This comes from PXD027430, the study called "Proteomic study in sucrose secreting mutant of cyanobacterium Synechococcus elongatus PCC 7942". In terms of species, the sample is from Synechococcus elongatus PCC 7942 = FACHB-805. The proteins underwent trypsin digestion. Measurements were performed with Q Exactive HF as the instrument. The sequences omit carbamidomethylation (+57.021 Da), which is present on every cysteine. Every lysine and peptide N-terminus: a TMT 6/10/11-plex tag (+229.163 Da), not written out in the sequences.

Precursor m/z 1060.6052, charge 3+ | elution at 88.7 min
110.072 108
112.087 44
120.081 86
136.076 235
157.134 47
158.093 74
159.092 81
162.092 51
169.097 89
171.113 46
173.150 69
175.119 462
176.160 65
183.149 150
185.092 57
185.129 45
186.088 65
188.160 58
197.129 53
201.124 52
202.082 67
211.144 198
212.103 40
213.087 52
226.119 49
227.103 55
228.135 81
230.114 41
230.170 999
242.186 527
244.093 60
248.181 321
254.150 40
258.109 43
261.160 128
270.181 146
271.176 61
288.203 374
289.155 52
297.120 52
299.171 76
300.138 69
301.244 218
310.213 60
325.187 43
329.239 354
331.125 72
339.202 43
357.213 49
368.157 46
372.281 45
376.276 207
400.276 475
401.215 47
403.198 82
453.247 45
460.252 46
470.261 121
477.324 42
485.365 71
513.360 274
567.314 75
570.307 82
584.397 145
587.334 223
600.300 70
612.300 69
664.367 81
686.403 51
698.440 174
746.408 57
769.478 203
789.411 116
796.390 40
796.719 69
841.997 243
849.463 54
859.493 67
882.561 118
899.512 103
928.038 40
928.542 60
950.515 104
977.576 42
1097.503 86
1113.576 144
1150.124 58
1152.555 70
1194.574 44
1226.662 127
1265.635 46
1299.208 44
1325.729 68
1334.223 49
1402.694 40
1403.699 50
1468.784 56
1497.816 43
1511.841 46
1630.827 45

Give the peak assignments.
112.087 -> immonium R-NH3, 136.076 -> immonium Y, 157.134 -> int(AI-CO), 158.093 -> y1-NH3, 169.097 -> int(PA), 171.113 -> int(LG), 175.119 -> y1, 185.129 -> int(AI), 186.088 -> int(AN), 197.129 -> int(VP), 228.135 -> int(GVA), 230.170 -> tag ion, 271.176 -> y2-NH3, 288.203 -> y2, 299.171 -> int(IAN), 300.138 -> int(PAM), 301.244 -> a1, 329.239 -> b1, 372.281 -> a2, 400.276 -> b2, 485.365 -> a3, 513.360 -> b3, 570.307 -> y5-NH3, 584.397 -> b4, 587.334 -> y5, 686.403 -> y6, 698.440 -> b5, 769.478 -> b6, 841.997 -> y12^2, 849.463 -> y7, 882.561 -> b7, 899.512 -> y13^2, 928.038 -> b15^2, 928.542 -> b15^2+i, 950.515 -> y8, 977.576 -> b16^2, 1113.576 -> y9, 1226.662 -> y10, 1325.729 -> y11, 1334.223 -> y23^2, 1497.816 -> b14

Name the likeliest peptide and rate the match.
#1 VAIANALGTGVADDKVIYTYVPAMIR (confidence 99%)